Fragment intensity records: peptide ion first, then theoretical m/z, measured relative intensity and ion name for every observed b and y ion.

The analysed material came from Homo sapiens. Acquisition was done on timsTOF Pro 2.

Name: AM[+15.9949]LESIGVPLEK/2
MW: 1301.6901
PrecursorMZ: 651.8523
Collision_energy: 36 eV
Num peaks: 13
276.155 29 y2
332.164 27 b3
389.239 19 y3
461.206 17 b4
486.292 100 y4
548.238 15 b5
585.361 19 y5
642.382 23 y6
718.344 26 b7
755.466 23 y7
842.498 19 y8
971.541 28 y9
1084.625 14 y10

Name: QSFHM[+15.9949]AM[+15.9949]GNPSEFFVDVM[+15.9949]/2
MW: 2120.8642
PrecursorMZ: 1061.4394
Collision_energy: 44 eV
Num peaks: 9
380.149 91 y3
479.217 76 y4
500.225 95 b4
626.285 100 y5
647.261 53 b5
773.354 38 y6
902.396 51 y7
922.355 75 b8
1036.397 29 b9

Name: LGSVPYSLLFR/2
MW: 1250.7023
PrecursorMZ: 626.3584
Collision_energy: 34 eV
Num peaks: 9
258.145 64 b3
322.187 100 y2
357.213 57 b4
548.355 59 y4
617.329 63 b6
798.451 53 y6
895.504 97 y7
994.572 76 y8
1081.604 26 y9